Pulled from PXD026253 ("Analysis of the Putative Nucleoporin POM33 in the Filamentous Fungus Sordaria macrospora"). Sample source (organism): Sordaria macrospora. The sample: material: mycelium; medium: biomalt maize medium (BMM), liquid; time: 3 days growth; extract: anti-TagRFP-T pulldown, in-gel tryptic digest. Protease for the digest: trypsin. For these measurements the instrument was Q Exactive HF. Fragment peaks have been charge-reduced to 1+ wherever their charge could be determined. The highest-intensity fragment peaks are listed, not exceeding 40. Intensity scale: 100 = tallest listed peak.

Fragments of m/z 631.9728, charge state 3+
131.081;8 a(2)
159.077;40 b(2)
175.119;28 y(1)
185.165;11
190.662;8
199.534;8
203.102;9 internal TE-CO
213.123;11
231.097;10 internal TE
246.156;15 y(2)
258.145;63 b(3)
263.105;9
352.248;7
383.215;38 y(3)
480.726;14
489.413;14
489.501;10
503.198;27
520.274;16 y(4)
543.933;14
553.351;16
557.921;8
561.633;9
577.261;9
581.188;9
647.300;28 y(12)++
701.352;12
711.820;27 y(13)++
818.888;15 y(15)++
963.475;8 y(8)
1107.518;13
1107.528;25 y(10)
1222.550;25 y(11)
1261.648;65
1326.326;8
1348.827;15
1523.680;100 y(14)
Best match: SAVITEADGSSNELHHAR
Confidence: 99%
Modifications: none
Monoisotopic mass: 1892.8977 Da
Explained intensity: 61%
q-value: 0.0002
Protein's organism: Sordaria macrospora
Neutral mass: 1892.897 Da
Stretches of unproven order: S1-A2, G9-S10, S11-L14